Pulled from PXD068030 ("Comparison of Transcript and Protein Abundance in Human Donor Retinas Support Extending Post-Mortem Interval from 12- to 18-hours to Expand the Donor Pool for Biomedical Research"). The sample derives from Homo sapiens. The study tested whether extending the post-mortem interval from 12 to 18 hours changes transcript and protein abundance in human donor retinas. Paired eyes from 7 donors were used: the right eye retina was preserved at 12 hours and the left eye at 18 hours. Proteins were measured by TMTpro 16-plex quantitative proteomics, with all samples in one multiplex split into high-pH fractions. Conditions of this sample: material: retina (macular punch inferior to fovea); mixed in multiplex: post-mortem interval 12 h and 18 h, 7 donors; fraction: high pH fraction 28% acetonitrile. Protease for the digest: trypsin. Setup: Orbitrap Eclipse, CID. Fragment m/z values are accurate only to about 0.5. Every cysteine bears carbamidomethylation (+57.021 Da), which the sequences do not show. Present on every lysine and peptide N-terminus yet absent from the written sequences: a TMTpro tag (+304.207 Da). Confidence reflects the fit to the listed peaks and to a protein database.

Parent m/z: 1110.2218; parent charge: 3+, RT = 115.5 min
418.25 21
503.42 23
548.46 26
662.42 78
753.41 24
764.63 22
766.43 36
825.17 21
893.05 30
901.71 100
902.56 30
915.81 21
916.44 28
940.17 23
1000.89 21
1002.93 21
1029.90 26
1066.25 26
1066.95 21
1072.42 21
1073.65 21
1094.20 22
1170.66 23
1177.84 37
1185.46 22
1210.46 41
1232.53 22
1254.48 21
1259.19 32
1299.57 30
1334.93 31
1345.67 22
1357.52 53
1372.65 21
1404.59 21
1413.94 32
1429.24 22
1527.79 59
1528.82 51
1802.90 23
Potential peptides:
1) LPFPPEQGDELPELDNMADNWLGSIAR (confidence 60%)
Neutral mass: 3327.644 Da
Fragment ions:
418.25 21 b1
503.42 23 y5
548.46 26 unknown
662.42 78 b3
753.41 24 unknown
764.63 22 b11^2+
766.43 36 unknown
825.17 21 unknown
893.05 30 unknown
901.71 100 y16^2+
902.56 30 unknown
915.81 21 unknown
916.44 28 y8
940.17 23 unknown
1000.89 21 unknown
1002.93 21 unknown
1029.90 26 unknown
1066.25 26 unknown
1066.95 21 unknown
1072.42 21 unknown
1073.65 21 unknown
1094.20 22 unknown
1170.66 23 b8
1177.84 37 unknown
1185.46 22 unknown
1210.46 41 unknown
1232.53 22 unknown
1254.48 21 unknown
1259.19 32 unknown
1299.57 30 unknown
1334.93 31 unknown
1345.67 22 unknown
1357.52 53 b21^2+
1372.65 21 unknown
1404.59 21 b22-H2O^2+
1413.94 32 b22^2+
1429.24 22 unknown
1527.79 59 b11
1528.82 51 b11 13C
1802.90 23 unknown